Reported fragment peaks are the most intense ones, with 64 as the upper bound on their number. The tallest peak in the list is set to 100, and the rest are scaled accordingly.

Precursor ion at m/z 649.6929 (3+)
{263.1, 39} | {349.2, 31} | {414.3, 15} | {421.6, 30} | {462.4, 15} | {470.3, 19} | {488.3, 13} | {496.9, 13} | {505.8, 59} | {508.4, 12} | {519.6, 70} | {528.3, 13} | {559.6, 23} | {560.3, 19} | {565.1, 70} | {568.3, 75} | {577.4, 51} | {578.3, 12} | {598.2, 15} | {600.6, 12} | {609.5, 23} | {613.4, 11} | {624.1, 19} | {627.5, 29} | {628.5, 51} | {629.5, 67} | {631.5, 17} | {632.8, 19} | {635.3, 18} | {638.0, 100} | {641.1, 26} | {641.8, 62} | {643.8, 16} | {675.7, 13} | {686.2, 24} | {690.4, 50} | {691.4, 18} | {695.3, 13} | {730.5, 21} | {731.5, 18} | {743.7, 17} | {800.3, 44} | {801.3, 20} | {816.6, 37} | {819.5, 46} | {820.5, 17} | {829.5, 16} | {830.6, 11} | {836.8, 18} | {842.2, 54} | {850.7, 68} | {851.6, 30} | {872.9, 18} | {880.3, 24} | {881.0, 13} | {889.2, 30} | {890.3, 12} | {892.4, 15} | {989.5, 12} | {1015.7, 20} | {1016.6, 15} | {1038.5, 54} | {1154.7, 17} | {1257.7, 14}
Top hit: VAFIEGLVEGLELDLTTK
Match confidence: 0.99
Modifications: none; Formula: C89H147N19O29; Error: -2.2 ppm; Explained intensity: 37%; Cleavages seen: 11 of 17; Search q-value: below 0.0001; Precursor neutral mass: 1946.057 Da; Residues the ladder does not order: V1-A2, F3-L7, T17-K18
Interpreted peaks: 349.2 = y3, 462.4 = y4, 508.4 = b10²⁺, 565.1 = b11²⁺, 577.4 = y5, 578.3 = y5 iso1, 609.5 = y11²⁺, 629.5 = b12²⁺, 643.8 = prec-H2O³⁺, 690.4 = y6, 691.4 = y6 iso1, 730.5 = b7, 743.7 = b14²⁺, 800.3 = b15²⁺, 819.5 = y7, 820.5 = y7 iso1, 829.5 = b8, 850.7 = b16²⁺, 889.2 = y16²⁺, 989.5 = y9, 1015.7 = b10, 1016.6 = b10 iso1, 1257.7 = b12

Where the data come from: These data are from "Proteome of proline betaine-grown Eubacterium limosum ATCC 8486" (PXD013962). Taxon: Eubacterium limosum. The study asks which enzymes let the human gut acetogen Eubacterium limosum demethylate proline betaine to N-methyl proline. Cells grown on defined medium with proline betaine were profiled by proteomics, and the proteomes were compared with lactate-grown cells to find the proline betaine:tetrahydrofolate methyltransferase system. Sample conditions: strain: ATCC 8486; material: cells; medium: defined medium with 50 mM proline betaine; treatment: growth substrate proline betaine. Protease: trypsin. Instrument for these spectra: Orbitrap Fusion. The fragment scans are low resolution (about ±0.5 m/z).